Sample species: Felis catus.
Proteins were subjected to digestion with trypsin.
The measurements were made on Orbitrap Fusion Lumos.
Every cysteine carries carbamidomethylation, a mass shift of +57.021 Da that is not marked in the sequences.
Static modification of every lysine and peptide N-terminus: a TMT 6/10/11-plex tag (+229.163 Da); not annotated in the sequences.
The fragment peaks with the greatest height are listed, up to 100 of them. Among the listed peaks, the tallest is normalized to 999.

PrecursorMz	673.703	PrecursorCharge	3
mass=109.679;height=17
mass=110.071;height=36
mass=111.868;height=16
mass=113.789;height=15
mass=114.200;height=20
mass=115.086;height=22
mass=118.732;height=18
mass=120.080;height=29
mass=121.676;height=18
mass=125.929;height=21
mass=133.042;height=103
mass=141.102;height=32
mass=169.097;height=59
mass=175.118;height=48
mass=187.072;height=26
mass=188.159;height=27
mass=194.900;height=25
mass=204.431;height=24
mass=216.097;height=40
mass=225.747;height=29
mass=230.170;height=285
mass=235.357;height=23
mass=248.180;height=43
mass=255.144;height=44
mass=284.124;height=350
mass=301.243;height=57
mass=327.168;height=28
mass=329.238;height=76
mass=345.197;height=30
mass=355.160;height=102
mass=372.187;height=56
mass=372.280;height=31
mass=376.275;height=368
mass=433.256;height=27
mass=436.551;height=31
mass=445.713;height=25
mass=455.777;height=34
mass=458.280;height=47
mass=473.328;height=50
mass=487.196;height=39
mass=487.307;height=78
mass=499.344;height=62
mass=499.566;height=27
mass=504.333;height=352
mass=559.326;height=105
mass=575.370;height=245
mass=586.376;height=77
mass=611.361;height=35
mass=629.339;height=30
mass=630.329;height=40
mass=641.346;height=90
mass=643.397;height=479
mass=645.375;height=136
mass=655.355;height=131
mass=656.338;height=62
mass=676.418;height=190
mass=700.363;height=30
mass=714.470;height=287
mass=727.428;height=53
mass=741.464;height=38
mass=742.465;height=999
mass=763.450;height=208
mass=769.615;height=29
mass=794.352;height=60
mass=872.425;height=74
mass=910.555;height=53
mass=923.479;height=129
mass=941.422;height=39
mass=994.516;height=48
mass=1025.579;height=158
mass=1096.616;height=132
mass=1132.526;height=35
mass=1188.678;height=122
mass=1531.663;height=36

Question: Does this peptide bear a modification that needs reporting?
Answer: None to report.

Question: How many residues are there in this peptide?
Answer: Peptide length = 16 residues.

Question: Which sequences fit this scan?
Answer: VGLSGVPADACSTAQK
Chance of being right: 99%
Alternatives: -

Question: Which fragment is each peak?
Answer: 376.275: y1 | 504.333: y2 | 575.370: y3 | 676.418: y4 | 763.450: y5 | 923.479: y6 | 994.516: y7 | 329.238: b1 | 499.344: b3 | 586.376: b4 | 643.397: b5 | 742.465: b6 | 910.555: b8 | 1025.579: b9 | 1096.616: b10 | 487.307: y2-NH3 | 301.243: a1 | 714.470: a6 | 141.102: internal PA-CO | 169.097: internal PA | 187.072: internal AD | 284.124: internal PAD | 355.160: internal PADA | 133.042: imm C(cam) | 230.170: intact tag

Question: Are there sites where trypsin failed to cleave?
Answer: None.

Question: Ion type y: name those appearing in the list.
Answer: y1, y2, y3, y4, y5, y6 and y7.

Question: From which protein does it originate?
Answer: N-acylneuraminate cytidylyltransferase (CMAS, A0ABI7YXC5), residues 384 to 399.